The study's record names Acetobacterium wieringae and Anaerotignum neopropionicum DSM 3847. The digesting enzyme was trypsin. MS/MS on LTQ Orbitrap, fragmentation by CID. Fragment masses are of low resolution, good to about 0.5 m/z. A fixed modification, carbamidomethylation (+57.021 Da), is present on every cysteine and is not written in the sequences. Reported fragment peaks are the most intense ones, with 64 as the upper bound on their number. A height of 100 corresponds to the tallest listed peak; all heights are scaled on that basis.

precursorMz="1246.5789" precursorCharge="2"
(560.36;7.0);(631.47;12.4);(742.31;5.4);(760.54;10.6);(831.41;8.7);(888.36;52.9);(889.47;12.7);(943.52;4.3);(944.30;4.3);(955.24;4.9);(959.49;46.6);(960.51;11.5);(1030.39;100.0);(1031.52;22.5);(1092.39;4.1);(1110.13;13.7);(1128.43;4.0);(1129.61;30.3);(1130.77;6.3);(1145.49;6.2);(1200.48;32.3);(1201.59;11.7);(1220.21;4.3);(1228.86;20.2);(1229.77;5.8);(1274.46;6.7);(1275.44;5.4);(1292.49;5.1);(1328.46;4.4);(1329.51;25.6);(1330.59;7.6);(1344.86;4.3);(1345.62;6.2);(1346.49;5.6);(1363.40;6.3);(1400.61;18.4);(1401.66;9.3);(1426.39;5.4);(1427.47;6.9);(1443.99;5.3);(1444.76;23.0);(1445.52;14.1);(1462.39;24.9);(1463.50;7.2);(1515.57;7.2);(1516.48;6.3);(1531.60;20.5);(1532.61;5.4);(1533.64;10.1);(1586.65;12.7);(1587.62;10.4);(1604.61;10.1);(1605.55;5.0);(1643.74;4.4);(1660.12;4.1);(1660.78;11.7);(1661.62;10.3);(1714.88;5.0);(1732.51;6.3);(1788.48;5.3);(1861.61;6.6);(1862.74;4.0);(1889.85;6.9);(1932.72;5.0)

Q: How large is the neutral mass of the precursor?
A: 2491.143 Da; that is (m/z − 1.00728) times 2.

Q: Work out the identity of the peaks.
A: 560.36 -> y6; 631.47 -> y7; 742.31 -> y8-H2O; 760.54 -> y8; 831.41 -> y9; 888.36 -> y10; 889.47 -> y10 iso1; 944.30 -> b9-NH3; 959.49 -> y11; 960.51 -> y11 iso1; 1030.39 -> y12; 1031.52 -> y12 iso1; 1092.39 -> b10; 1110.13 -> y24²⁺; 1129.61 -> y13; 1130.77 -> y13 iso1; 1145.49 -> b11-H2O; 1200.48 -> y14; 1201.59 -> y14 iso1; 1274.46 -> b12-H2O; 1292.49 -> b12; 1329.51 -> y15; 1330.59 -> y15 iso1; 1345.62 -> b13-H2O; 1363.40 -> b13; 1400.61 -> y16; 1401.66 -> y16 iso1; 1462.39 -> b14; 1463.50 -> b14 iso1; 1515.57 -> b15-H2O; 1531.60 -> y17; 1532.61 -> y17 iso1; 1533.64 -> b15; 1586.65 -> b16-H2O; 1604.61 -> b16; 1605.55 -> b16 iso1; 1660.78 -> y18; 1732.51 -> b18; 1861.61 -> b19; 1862.74 -> b19 iso1; 1889.85 -> y20; 1932.72 -> b20

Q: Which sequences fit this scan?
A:
1. WSGTGNTQEMAEAVAAGAEAGGAEVK	99%

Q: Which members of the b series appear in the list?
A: b10, b12, b13, b14, b15, b16, b18, b19 and b20.

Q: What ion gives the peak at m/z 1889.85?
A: The m/z 1889.85 peak is y20, meaning the last 20 residues (TQEMAEAVAAGAEAGGAEVK), charge 1+.

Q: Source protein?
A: Flavodoxin (ACWI_14590, A0A1F2PHS1, Acetobacterium wieringae), residues 9 to 34; the same sequence is also encoded elsewhere (other genes: 1).